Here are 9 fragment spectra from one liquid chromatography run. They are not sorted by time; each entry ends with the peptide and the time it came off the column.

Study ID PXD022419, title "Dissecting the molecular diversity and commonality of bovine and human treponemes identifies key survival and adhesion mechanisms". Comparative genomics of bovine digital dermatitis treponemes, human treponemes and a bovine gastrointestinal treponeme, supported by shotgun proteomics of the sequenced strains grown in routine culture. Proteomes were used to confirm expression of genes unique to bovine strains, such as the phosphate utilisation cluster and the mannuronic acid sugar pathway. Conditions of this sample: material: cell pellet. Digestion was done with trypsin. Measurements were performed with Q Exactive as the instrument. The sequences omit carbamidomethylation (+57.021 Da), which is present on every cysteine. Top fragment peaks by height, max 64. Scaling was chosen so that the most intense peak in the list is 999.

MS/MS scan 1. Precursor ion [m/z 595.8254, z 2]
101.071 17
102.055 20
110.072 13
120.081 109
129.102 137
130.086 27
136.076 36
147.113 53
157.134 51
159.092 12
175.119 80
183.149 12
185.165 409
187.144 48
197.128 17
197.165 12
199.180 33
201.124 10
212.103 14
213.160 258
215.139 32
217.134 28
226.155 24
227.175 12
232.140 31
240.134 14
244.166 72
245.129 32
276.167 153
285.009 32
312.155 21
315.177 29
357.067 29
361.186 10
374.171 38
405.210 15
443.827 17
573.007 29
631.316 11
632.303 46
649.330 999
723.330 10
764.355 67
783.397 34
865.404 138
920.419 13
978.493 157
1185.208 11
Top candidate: VLLTDPFETR
Confidence: high
Other contenders: none found
What each peak is: 175.12 y(1) +R | 276.17 y(2) +T | 405.21 y(3) +E | 649.33 y(5) +PF | 764.36 y(6) +D | 865.40 y(7) +T | 978.49 y(8) +L | 213.16 b(2) +VL | 631.32 y(5)-H2O | 632.30 y(5)-NH3 | 374.17 y(6)-NH3++ | 185.17 a(2) | 187.14 LT-CO internal | 197.13 LT-H2O internal | 199.18 LL-CO internal | 215.14 LT internal | 217.13 PF-CO internal | 227.18 LL internal | 245.13 PF internal | 102.06 imm E | 120.08 imm F
RT: 58.2 min

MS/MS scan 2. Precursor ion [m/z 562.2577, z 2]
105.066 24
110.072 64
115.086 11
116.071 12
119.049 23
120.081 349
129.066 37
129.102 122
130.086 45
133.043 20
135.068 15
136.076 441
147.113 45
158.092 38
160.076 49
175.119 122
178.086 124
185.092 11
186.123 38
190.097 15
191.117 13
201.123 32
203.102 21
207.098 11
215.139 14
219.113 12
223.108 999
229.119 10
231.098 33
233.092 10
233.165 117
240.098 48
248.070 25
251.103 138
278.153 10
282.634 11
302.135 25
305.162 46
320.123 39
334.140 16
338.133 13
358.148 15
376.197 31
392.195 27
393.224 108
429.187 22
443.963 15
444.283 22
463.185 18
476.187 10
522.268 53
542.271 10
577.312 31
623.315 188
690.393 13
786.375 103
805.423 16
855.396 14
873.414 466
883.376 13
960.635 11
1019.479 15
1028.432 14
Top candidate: SYSYTEAFR
Confidence: high
Other contenders: none found
What each peak is: 175.12 y(1) +R | 393.22 y(3) +AF | 522.27 y(4) +E | 623.32 y(5) +T | 786.38 y(6) +Y | 873.41 y(7) +S | 251.10 b(2) +SY | 338.13 b(3) +S | 158.09 y(1)-NH3 | 305.16 y(2)-NH3 | 376.20 y(3)-NH3 | 855.40 y(7)-H2O | 233.09 b(2)-H2O | 320.12 b(3)-H2O | 223.11 a(2) | 191.12 AF-CO internal | 203.10 TE-CO internal | 219.11 AF internal | 231.10 TE internal | 302.14 TEA internal | 120.08 imm F | 136.08 imm Y
RT: 42.5 min

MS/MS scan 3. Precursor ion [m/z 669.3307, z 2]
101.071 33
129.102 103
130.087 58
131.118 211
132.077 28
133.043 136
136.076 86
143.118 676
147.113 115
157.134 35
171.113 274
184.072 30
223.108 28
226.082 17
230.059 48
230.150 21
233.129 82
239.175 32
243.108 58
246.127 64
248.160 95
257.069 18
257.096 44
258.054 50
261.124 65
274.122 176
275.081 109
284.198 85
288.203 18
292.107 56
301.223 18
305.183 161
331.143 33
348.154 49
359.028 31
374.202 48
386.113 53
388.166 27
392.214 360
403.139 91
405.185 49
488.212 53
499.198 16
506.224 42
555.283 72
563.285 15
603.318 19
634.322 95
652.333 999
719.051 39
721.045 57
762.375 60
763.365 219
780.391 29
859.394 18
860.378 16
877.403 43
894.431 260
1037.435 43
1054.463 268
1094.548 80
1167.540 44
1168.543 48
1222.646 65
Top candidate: GILCNQPYSGTK
Confidence: high
Other contenders: none found
What each peak is: 147.11 y(1) +K | 248.16 y(2) +T | 305.18 y(3) +G | 392.21 y(4) +S | 555.28 y(5) +Y | 652.33 y(6) +P | 780.39 y(7) +Q | 894.43 y(8) +N | 1054.46 y(9) +C | 1167.54 y(10) +L | 171.11 b(2) +GI | 284.20 b(3) +L | 129.10 y(1)-H2O | 130.09 y(1)-NH3 | 230.15 y(2)-H2O | 374.20 y(4)-H2O | 634.32 y(6)-H2O | 762.38 y(7)-H2O | 763.37 y(7)-NH3 | 877.40 y(8)-NH3 | 1037.44 y(9)-NH3 | 143.12 a(2) | 233.13 PY-CO internal | 243.11 NQ internal | 246.13 LC-CO internal | 261.12 PY internal | 274.12 LC internal | 275.08 CN internal | 348.15 PYS internal | 388.17 LCN internal | 403.14 CNQ internal | 506.22 PYSGT internal | 101.07 imm Q | 133.04 imm C(cam) | 136.08 imm Y | 1168.54 y(10) isotope
RT: 36.1 min

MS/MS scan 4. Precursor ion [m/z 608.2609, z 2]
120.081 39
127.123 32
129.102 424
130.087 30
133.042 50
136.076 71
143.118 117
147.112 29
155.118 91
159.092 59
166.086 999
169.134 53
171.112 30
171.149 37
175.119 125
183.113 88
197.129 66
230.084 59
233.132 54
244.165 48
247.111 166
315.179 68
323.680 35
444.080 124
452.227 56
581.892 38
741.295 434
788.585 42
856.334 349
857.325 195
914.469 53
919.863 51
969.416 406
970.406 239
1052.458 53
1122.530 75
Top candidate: VM[+15.9949]LDCENYR
Confidence: high
Other contenders: none found
What each peak is: 175.12 y(1) +R | 452.23 y(3) +NY | 741.30 y(5) +CE | 856.33 y(6) +D | 969.42 y(7) +L | 247.11 b(2) +VM[+15.9949] | 183.11 b(2)-CH4SO | 133.04 imm C(cam) | 136.08 imm Y
RT: 32.7 min

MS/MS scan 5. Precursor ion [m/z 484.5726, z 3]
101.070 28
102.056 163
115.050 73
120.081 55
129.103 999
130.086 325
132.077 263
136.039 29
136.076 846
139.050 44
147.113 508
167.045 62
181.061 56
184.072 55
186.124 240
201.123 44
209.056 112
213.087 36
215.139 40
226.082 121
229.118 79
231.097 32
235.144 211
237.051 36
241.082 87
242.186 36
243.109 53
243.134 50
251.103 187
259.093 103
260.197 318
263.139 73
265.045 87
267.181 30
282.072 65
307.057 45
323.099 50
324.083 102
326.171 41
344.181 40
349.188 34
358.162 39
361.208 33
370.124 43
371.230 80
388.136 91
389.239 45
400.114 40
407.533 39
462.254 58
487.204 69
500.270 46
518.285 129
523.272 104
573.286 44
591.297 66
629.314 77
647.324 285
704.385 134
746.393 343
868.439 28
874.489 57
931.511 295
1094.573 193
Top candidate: NQDYGKVEEEIK
Confidence: high
Other contenders: none found
What each peak is: 147.11 y(1) +K | 260.20 y(2) +I | 389.24 y(3) +E | 518.29 y(4) +E | 647.32 y(5) +E | 746.39 y(6) +V | 874.49 y(7) +K | 931.51 y(8) +G | 1094.57 y(9) +Y | 243.11 b(2) +NQ | 129.10 y(1)-H2O | 130.09 y(1)-NH3 | 242.19 y(2)-H2O | 371.23 y(3)-H2O | 500.27 y(4)-H2O | 629.31 y(5)-H2O | 226.08 b(2)-NH3 | 186.12 GK internal | 201.12 VE-CO internal | 215.14 EI-CO internal | 229.12 VE internal | 231.10 EE-CO internal | 241.08 EE-H2O internal | 243.13 EI internal | 259.09 EE internal | 349.19 YGK internal | 358.16 VEE internal | 370.12 EEE-H2O internal | 388.14 EEE internal | 487.20 VEEE internal | 101.07 imm Q | 102.06 imm E | 136.08 imm Y
Apparently also in the isolation window: VYIETVDK/2 at m/z 483.76, with 263.14 b(2) | 361.21 y(3) | 462.25 y(4) | 591.30 y(5) | 704.39 y(6)
RT: 32.7 min

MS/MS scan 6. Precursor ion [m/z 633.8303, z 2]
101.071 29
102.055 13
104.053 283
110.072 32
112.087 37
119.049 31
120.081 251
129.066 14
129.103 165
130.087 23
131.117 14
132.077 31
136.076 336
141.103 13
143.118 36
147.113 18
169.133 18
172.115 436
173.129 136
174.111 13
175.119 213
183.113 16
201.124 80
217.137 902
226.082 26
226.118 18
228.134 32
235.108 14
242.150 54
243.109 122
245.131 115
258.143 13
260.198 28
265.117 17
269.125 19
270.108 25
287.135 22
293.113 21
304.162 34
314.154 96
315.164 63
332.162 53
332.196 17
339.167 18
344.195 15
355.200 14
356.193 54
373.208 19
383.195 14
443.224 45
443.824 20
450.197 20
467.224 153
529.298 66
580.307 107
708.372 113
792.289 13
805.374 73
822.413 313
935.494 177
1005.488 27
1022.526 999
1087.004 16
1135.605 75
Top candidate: MISLNQIYER
Confidence: high
Other contenders: none found
What each peak is: 175.12 y(1) +R | 304.16 y(2) +E | 467.22 y(3) +Y | 580.31 y(4) +I | 708.37 y(5) +Q | 822.41 y(6) +N | 935.49 y(7) +L | 1022.53 y(8) +S | 1135.61 y(9) +I | 245.13 b(2) +MI | 332.16 b(3) +S | 287.14 y(2)-NH3 | 450.20 y(3)-NH3 | 805.37 y(6)-NH3 | 1005.49 y(8)-NH3 | 314.15 b(3)-H2O | 217.14 a(2) | 173.13 IS-CO internal | 183.11 IS-H2O internal | 201.12 IS internal | 228.13 LN internal | 242.15 QI internal | 243.11 NQ internal | 265.12 YE-CO internal | 293.11 YE internal | 315.16 SLN internal | 356.19 LNQ internal | 443.22 SLNQ internal | 101.07 imm Q | 102.06 imm E | 104.05 imm M | 112.09 imm R-NH3 | 136.08 imm Y
RT: 54.0 min

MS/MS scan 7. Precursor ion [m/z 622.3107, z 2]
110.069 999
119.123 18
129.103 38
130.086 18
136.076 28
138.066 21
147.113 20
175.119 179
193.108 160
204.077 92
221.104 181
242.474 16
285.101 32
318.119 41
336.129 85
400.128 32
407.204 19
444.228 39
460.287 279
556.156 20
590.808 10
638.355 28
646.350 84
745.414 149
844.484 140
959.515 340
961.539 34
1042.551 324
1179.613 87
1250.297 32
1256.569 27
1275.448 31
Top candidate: HM[+15.9949]DVVADSVVR
Confidence: high
Other contenders: none found
What each peak is: 175.12 y(1) +R | 460.29 y(4) +SVV | 646.35 y(6) +AD | 745.41 y(7) +V | 844.48 y(8) +V | 959.52 y(9) +D | 285.10 b(2) +HM[+15.9949] | 400.13 b(3) +D | 1042.55 y(10)-CH4SO | 221.10 b(2)-CH4SO | 336.13 b(3)-CH4SO | 110.07 imm H
RT: 28.3 min

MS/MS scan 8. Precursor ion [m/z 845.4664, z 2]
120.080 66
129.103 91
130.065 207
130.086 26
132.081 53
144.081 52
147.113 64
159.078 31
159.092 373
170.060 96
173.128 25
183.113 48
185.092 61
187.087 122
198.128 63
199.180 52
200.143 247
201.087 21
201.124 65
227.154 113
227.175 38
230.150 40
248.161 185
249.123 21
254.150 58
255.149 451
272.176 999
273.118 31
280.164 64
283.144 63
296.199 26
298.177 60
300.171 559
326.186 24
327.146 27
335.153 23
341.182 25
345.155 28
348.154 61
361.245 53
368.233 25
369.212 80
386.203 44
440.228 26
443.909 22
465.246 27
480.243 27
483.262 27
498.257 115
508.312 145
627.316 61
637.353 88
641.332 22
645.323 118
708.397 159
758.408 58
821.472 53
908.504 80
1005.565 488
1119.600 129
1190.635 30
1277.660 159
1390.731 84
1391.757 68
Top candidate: WLLSANPSLAEFITK
Confidence: high
Other contenders: none found
What each peak is: 147.11 y(1) +K | 248.16 y(2) +T | 361.25 y(3) +I | 508.31 y(4) +F | 637.35 y(5) +E | 708.40 y(6) +A | 821.47 y(7) +L | 908.50 y(8) +S | 1005.57 y(9) +P | 1119.60 y(10) +N | 1190.64 y(11) +A | 1277.66 y(12) +S | 1390.73 y(13) +L | 300.17 b(2) +WL | 129.10 y(1)-H2O | 130.09 y(1)-NH3 | 230.15 y(2)-H2O | 272.18 a(2) | 173.13 LS-CO internal | 183.11 LS-H2O internal | 185.09 PS internal | 199.18 LL-CO internal | 201.09 AE internal | 201.12 LS internal | 227.18 LL internal | 273.12 SAN internal | 280.16 PSL-H2O internal | 298.18 PSL internal | 348.15 AEF internal | 369.21 PSLA internal | 386.20 LSAN internal | 498.26 PSLAE internal | 645.32 PSLAEF internal | 120.08 imm F | 159.09 imm W
RT: 74.7 min

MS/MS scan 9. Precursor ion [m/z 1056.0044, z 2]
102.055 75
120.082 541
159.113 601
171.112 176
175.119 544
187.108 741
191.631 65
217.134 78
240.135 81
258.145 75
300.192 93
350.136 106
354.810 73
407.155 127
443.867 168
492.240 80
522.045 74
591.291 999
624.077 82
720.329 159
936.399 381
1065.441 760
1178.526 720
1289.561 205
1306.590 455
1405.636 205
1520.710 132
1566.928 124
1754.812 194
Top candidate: SVLGSFDVQIESEEPFGDR
Confidence: high
Other contenders: none found
What each peak is: 175.12 y(1) +R | 591.29 y(5) | 720.33 y(6) +E | 936.40 y(8) +SE | 1065.44 y(9) +E | 1178.53 y(10) +I | 1306.59 y(11) +Q | 1405.64 y(12) +V | 1754.81 y(15) +SFD | 187.11 b(2) +SV | 300.19 b(3) +L | 1520.71 b(14) | 1289.56 y(11)-NH3 | 159.11 a(2) | 171.11 LG internal | 240.14 LGS-H2O internal | 258.15 LGS internal | 350.14 SFD internal | 407.16 GSFD internal | 102.06 imm E | 120.08 imm F
RT: 69.2 min